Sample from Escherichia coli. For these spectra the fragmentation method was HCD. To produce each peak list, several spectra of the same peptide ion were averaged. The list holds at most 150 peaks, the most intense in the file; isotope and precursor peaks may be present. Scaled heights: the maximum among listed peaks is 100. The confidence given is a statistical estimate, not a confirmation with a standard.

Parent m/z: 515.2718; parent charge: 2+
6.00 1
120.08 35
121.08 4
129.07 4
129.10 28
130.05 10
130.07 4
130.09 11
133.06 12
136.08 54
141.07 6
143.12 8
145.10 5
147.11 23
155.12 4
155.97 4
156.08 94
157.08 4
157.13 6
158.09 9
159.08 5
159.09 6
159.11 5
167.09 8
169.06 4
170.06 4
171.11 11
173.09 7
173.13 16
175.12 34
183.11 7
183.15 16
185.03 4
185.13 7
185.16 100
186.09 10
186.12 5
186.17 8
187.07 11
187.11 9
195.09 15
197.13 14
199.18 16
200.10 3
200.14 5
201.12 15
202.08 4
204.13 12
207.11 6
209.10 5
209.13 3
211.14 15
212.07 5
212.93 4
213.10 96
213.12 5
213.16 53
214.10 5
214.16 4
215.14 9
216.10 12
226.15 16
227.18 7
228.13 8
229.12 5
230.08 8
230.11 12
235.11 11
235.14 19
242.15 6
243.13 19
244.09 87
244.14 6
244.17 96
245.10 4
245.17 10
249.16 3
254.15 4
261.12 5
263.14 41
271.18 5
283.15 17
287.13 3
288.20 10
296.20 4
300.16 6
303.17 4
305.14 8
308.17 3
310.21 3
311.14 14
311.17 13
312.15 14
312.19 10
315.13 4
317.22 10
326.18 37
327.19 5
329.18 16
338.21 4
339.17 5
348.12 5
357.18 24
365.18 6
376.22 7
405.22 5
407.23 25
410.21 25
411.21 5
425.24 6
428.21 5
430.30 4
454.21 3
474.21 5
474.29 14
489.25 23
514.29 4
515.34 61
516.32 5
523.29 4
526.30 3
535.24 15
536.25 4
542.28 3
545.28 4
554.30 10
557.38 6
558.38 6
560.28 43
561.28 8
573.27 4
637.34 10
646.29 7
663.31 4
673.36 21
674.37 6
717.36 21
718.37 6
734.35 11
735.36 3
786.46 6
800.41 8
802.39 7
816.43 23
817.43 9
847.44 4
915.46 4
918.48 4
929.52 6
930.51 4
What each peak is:
* 156.08 = y1+ +H
* 213.10 = y2+ +G
* 326.18 = y3+ +L
* 489.25 = y4+ +Y
* 560.28 = y5+ +A
* 673.36 = y6+ +I
* 786.46 = y7+ +L
* 244.09 = b3+ +GGE
* 357.18 = b4+ +L
* 195.09 = y2-H2O+
* 308.17 = y3-H2O+
* 339.17 = b4-H2O+
* 523.29 = b6-H2O+
* 216.10 = a3+
* 329.18 = a4+
* 300.16 = internal-GEL
* 405.22 = internal-AYLG
* 136.08 = Imm-Y
* 157.08 = y1+ M+1
* 214.10 = y2+ M+1
* 245.10 = b3+ M+1
* 327.19 = y3+ M+1
* 561.28 = y5+ M+1
* 674.37 = y6+ M+1
Possible peptides:
* GGELIAYLGH (confidence 0.99)
Calculated monoisotopic mass: 1028.5291 Da
Residues whose order the peaks leave open: G1-E3